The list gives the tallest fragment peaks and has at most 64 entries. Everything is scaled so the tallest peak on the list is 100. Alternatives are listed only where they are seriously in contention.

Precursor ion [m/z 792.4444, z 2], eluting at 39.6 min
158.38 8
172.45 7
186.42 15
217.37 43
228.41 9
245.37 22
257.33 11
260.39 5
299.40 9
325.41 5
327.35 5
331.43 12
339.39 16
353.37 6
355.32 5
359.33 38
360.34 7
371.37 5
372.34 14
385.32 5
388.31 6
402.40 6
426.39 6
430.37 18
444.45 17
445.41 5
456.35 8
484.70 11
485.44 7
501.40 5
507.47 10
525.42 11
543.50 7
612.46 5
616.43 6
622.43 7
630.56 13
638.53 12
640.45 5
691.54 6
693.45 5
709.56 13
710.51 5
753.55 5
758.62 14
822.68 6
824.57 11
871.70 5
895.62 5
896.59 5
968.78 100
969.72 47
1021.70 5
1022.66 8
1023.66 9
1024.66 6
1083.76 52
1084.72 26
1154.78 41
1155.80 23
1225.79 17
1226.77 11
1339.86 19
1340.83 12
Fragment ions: 260.39 [y2]; 331.43 [y3]; 444.45 [y4]; 543.50 [y5]; 630.56 [y6]; 758.62 [y7]; 871.70 [y8]; 968.78 [y9]; 1083.76 [y10]; 1154.78 [y11]; 1225.79 [y12]; 1339.86 [y13]; 245.37 [b2]; 359.33 [b3]; 430.37 [b4]; 501.40 [b5]; 616.43 [b6]; 426.39 [y4-18]; 525.42 [y5-18]; 612.46 [y6-18]; 1023.66 [b10-18]; 217.37 [a2]; 402.40 [a4]; 360.34 [b3+i]; 445.41 [y4+i]; 969.72 [y9+i]; 1084.72 [y10+i]; 1155.80 [y11+i]; 1226.77 [y12+i]; 1340.83 [y13+i]
Assignment: MLNAADPIQSVIALK
Est. probability: 0.99
Other candidates: nothing close
Modifications: none
Bonds covered: 12 of 14
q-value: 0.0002

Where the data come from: Sample conditions: organism: enrichment culture (Acetobacterium wieringae and Comamonas sp.); material: cells; medium: H2/bicarbonate minimal medium; treatment: isoprene; time: 10 days. The sample was digested using trypsin. Peptides were fragmented with HCD and the spectra were recorded on Orbitrap Fusion Lumos. Fragments were measured at unit resolution, so match them within 0.5 m/z.